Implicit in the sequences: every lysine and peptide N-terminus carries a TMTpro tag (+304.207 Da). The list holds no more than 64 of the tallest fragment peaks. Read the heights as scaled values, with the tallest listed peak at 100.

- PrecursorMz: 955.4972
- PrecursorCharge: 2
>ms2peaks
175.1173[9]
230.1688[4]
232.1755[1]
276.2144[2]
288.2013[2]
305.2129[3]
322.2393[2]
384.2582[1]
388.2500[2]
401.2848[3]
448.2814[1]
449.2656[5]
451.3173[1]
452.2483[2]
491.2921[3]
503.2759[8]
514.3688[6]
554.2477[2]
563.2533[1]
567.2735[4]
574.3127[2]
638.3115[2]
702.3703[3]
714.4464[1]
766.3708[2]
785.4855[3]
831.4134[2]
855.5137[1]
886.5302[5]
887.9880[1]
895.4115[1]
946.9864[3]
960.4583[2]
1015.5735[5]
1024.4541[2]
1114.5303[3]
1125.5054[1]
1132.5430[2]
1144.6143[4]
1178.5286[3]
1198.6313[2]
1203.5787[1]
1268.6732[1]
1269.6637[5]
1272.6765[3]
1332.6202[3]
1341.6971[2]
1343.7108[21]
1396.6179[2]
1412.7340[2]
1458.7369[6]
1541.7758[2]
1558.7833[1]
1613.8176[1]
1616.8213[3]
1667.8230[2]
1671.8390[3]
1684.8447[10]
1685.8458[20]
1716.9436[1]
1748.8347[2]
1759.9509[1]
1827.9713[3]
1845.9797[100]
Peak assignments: 175.1173 is y1, 288.2013 is y2, 305.2129 is tag ion, 384.2582 is y3-17, 401.2848 is y3, 452.2483 is b1, 503.2759 is b2-64, 514.3688 is y4, 567.2735 is b2, 574.3127 is b3-64, 638.3115 is b3, 702.3703 is b4-64, 714.4464 is y6, 766.3708 is b4, 785.4855 is y7, 831.4134 is b5-64, 886.5302 is y8, 895.4115 is b5, 946.9864 is parent-17^2, 960.4583 is b6-64, 1015.5735 is y9, 1024.4541 is b6, 1125.5054 is b7, 1132.5430 is b8-64, 1144.6143 is y10, 1178.5286 is b8-18, 1203.5787 is b9-64, 1272.6765 is y11, 1332.6202 is b10-64, 1343.7108 is y12, 1396.6179 is b10, 1458.7369 is y13, 1558.7833 is b12-64
Interpretation: M(ox)DAQEETAAEILLR (prob. 99%)
Molecular formula: C74[13C]7H137N19[15N]2O29S
Theoretical neutral mass: 1908.9787 Da
Error: +0.6 ppm
Explained intensity: 38%
Bond coverage: 12 of 13
Residues whose order the peaks leave open: A9-E10

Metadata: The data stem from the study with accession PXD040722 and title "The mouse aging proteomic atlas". organism=Mus musculus. Sample details: strain: C57BL/6J; genotype: wild type; mixed in run: ages 6, 15, 24 and 30 months. The digesting enzyme was trypsin. Tandem mass spectra were obtained on Orbitrap Fusion Lumos.